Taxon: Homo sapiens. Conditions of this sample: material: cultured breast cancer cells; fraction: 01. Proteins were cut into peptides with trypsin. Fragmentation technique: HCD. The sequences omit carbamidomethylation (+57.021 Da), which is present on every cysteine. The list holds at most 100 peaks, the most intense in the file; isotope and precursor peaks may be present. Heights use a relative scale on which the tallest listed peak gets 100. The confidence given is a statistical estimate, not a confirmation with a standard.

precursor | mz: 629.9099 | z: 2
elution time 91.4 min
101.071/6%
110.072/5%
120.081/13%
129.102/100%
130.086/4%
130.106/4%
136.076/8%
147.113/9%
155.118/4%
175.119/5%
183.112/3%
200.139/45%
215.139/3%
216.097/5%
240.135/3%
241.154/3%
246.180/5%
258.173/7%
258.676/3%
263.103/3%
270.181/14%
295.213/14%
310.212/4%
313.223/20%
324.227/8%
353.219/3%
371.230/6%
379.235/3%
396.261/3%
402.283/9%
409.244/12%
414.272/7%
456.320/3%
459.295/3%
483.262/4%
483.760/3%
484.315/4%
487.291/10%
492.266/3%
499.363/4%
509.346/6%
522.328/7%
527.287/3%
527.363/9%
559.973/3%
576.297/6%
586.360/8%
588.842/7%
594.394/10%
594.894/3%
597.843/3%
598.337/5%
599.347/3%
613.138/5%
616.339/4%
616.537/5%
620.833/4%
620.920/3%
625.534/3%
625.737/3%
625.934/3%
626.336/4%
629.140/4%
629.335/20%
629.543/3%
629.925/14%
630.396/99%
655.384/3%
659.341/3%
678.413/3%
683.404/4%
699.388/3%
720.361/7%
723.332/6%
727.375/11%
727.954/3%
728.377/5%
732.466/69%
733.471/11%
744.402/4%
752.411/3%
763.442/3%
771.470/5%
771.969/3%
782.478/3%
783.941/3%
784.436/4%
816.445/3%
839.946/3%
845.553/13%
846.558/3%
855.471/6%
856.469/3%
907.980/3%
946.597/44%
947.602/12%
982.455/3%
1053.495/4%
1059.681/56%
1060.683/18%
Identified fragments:
- y1, 147.113
- y2, 246.180
- y3, 409.244
- y4, 522.328
- y6, 732.466
- y7, 845.553
- y8, 946.597
- y9, 1059.681
- y10²⁺, 594.394
- b2, 200.139
- b3, 313.223
- b4, 414.272
- y1-H2O, 129.102
- y1-NH3, 130.086
- b2-NH3, 183.112
- b3-H2O, 295.213
- b4-H2O, 396.261
- b5-H2O, 509.346
- int LT, 215.139
- int IPI, 324.227
- int KLTI, 456.320
- int PILY, 487.291
- int PILYV, 586.360
- immonium Y, 136.076
- y1-H2O+i, 130.106
- y10²⁺+i, 594.894
- y6+i, 733.471
- y7+i, 846.558
- y8+i, 947.602
- y9+i, 1060.683
Hits:
- AKLTIPILYVK (99%)
Formula: C62H107N13O14
Calculated monoisotopic mass: 1257.8060 Da
Intensity explained: 55%
Bond coverage: 9 of 10
Protein's organism: Homo sapiens
Residues the ladder does not order: P6-I7